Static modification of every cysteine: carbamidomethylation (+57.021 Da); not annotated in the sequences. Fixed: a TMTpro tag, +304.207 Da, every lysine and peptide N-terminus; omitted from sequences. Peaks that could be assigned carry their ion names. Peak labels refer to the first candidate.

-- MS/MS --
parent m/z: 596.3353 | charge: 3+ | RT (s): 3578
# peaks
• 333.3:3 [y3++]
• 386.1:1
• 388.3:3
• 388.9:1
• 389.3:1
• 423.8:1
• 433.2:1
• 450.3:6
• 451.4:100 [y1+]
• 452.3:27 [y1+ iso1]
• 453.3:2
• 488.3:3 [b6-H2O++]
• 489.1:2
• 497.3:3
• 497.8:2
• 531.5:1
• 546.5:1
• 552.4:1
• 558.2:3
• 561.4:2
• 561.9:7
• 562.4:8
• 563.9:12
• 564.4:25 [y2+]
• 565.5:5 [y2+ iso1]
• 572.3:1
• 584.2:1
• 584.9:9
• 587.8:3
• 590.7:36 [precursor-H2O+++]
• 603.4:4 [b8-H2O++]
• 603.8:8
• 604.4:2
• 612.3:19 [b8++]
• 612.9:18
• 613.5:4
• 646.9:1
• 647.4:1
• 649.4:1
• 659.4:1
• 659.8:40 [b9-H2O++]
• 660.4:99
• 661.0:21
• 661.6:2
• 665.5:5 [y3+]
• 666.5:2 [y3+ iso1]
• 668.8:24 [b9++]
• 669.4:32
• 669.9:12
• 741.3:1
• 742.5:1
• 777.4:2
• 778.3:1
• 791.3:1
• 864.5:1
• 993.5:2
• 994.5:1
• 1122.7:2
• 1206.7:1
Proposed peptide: TIEESEETLK, probability 0.99
Calculated monoisotopic mass: 1785.9857 Da
Precursor mass error: -0.9 ppm
Protein: Structural maintenance of chromosomes protein 2 (SMC2, O95347)
Residues: 751-760
Taxon: Homo sapiens
Neutral mass: 1785.984 Da
Stretches of unproven order: T1-E7

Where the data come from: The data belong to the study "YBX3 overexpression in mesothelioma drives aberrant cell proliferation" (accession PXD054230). Source organism: Homo sapiens. Sample conditions: material: cultured cells; mixed conditions: mesothelioma patient-derived cell lines 7T, 8T, 13T and healthy primary control cells. Proteolytic enzyme: trypsin. Note that the data were acquired on Orbitrap Fusion Lumos with CID fragmentation. The fragment scans are low resolution (about ±0.5 m/z).